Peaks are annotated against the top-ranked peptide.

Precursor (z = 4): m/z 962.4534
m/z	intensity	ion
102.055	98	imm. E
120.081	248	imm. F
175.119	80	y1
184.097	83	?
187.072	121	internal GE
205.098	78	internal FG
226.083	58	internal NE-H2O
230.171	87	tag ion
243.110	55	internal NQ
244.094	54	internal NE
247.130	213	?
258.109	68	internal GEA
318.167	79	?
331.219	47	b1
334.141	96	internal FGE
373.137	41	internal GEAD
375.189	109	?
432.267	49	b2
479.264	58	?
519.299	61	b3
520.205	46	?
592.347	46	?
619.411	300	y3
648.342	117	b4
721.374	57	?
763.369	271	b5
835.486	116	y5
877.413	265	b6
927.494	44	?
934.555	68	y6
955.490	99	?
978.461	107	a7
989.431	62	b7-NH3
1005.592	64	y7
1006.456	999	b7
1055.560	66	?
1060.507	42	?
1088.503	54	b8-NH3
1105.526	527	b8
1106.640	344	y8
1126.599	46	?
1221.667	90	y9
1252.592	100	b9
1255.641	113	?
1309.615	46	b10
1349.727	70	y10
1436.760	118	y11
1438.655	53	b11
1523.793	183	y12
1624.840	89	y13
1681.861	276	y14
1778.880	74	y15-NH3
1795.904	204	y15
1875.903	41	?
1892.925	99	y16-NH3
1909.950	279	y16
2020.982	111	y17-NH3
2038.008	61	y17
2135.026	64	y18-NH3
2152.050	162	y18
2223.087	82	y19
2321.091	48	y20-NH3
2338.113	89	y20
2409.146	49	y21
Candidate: [TMT6plex]-TTSEDNEVFGEADANQNNGTSSQDTAVTDSK[TMT6plex]R (0.99)
Formula: C149[13C]8H250N44[15N]2O66
Theoretical neutral mass: 3845.7829 Da
Precursor mass error: +0.4 ppm
Share of listed intensity explained: 86%
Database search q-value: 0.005
Protein match: Myelin basic protein (MBP, P02686)
Protein positions: 38-69
Observed mass: 3845.784 Da
Residues whose order the peaks leave open: T28-D29, S30-K31

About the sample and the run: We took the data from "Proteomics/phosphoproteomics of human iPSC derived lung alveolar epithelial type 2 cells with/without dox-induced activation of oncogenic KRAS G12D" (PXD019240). Sampled organism(s): Homo sapiens. Sample conditions: strain: iPSC line with NKX2-1 GFP and SFTPC tdTomato reporters; material: iPSC-derived alveolar epithelial type 2 cells; genotype: doxycycline-inducible KRAS G12D in AAVS1; extract: whole proteome; tmt mix: doxycycline vs vehicle. Proteins were cut into peptides with trypsin. Data acquired on Q Exactive HF-X. Peaks come from MaxQuant's processed lists, in which most multiply charged fragments are given as 1+.